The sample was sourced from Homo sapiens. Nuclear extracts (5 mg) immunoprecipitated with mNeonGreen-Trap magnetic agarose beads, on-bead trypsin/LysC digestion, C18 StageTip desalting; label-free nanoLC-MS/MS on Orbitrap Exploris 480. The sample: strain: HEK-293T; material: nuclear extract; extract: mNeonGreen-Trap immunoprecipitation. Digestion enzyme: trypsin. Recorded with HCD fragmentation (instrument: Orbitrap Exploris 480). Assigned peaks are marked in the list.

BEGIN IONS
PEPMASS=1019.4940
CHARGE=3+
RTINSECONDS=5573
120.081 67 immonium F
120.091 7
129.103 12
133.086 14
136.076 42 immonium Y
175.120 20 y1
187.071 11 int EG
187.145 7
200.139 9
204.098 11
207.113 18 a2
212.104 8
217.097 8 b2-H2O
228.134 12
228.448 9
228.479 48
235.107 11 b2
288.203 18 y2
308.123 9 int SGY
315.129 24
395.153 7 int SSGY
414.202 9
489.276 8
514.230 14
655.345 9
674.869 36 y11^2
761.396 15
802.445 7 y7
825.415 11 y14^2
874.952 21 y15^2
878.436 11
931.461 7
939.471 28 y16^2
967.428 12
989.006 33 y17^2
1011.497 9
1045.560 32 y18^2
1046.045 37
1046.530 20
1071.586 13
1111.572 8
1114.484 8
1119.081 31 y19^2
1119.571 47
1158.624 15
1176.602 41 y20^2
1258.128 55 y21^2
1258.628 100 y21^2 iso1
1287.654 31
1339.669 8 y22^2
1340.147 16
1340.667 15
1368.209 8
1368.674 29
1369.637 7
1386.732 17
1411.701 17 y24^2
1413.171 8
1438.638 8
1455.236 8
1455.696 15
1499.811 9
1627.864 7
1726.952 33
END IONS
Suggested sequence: FSSGYYDFLVEVEGDNRYIANTVELR
Confidence: 0.99
Molecular formula: C138H202N34O45 | Calculated mass: 3055.4563 Da | Precursor error: +1.3 ppm | Matched intensity: 51% | Cleavages seen: 14 of 25 | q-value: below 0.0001 | From protein: Dolichyl-diphosphooligosaccharide--protein glycosyltransferase subunit 2 (RPN2, P04844) | Position in protein: 341-366 | Species: Homo sapiens | Measured neutral mass: 3055.460 Da | Stretches of unproven order: F1-S2, S3-G4, E13-D15, N16-I19, A20-E24